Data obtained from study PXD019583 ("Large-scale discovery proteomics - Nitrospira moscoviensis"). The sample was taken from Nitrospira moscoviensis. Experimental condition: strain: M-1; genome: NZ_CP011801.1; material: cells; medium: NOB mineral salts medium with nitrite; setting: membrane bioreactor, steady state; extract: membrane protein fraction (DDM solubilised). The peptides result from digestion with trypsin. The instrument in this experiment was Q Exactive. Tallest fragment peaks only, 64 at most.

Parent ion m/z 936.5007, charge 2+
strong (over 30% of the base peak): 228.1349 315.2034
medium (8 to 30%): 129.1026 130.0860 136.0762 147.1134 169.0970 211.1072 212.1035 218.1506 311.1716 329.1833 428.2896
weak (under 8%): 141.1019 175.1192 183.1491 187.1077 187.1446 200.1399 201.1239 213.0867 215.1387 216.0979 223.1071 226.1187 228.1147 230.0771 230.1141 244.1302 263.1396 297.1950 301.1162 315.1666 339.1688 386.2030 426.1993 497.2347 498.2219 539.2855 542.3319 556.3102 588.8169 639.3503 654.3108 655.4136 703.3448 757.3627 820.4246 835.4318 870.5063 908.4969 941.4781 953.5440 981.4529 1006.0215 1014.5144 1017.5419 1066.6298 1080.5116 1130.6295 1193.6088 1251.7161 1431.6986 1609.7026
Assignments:
y1-H2O+	129.1026
y1-NH3+	130.0860
internal PA-CO	141.1019
y1+	147.1134
internal PA	169.0970
internal TL-CO	187.1446
a2+	200.1399
y2-NH3+	201.1239
b2-NH3+	211.1072
internal QT-H2O	212.1035
internal TL	215.1387
internal SQ	216.0979
y2+	218.1506
b2+	228.1349
internal DN	230.0771
internal QT	230.1141
y3-H2O+	297.1950
internal DNA	301.1162
b3-H2O+	311.1716
y3+	315.2034
b3+	329.1833
y4+	428.2896
b5-H2O+	539.2855
y5+	542.3319
b6-NH3+	654.3108
y6+	655.4136
y8+	870.5063
y9-CH4SO+	953.5440
y9+	1017.5419
y10-CH4SO+	1066.6298
y10+	1130.6295
y12-CH4SO+	1251.7161
Top hit: VQTLDNALM(ox)SQLNIPAK (very strong)
Molecular formula: C80H138N22O27S
Calculated mass: 1870.9822 Da
Explained intensity: 72%
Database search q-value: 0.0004
Source protein: Putative periplasmic serine endoprotease DegP-like (htrA, A0A0K2GGK4)
Location: 417-433
Observed mass: 1870.987 Da
Residues the ladder does not order: V1-Q2, L4-A7, S10-Q11